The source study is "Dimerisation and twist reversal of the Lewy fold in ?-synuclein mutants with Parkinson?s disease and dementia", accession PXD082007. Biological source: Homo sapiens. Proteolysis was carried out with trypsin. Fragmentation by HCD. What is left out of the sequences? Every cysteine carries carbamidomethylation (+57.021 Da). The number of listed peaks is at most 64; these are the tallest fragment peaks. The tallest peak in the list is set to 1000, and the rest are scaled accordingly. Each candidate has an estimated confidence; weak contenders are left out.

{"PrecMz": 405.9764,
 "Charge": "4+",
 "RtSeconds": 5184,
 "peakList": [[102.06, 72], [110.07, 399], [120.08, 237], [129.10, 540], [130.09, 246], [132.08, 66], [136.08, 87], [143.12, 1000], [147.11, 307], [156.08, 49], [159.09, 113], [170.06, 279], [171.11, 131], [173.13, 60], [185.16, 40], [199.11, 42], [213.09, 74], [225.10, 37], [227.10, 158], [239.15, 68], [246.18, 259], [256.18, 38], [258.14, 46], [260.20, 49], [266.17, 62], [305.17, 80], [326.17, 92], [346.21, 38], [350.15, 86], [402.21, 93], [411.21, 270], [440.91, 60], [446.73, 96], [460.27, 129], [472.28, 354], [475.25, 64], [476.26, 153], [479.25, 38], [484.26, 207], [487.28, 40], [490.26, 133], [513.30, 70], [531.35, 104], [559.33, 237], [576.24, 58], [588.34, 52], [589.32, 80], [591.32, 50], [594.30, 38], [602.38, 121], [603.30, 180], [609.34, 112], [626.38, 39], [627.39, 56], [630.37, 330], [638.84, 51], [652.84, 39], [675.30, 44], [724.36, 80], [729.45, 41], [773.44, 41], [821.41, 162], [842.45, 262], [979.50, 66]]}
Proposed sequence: GLVRFGVAPDHPEVK
Confidence: firm
Modified residues: none
Molecular formula: C74H117N21O20
Calculated monoisotopic mass: 1619.8784 Da
Precursor mass error: -1.2 ppm
Bonds covered: 9 of 14
Taxon: Homo sapiens
Cleavage: one end was not made by the enzyme
Marked peaks:
147.11  y1
246.18  y2
472.28  y4
609.34  y5
305.17  y5^2
724.36  y6
821.41  y7
411.21  y7^2
446.73  y8^2
484.26  y13^3
171.11  b2
630.37  b6
729.45  b7
129.10  y1-H2O
130.09  y1-NH3
591.32  y5-H2O
402.21  y7-H2O^2
773.44  y14-H2O^2
143.12  a2
602.38  a6
199.11  int PE-CO
213.09  int PD
227.10  int PE
256.18  int VR
326.17  int PEV
350.15  int PDH
460.27  int VRFG
576.24  int PDHPE
675.30  int PDHPEV
102.06  imm E
110.07  imm H
120.08  imm F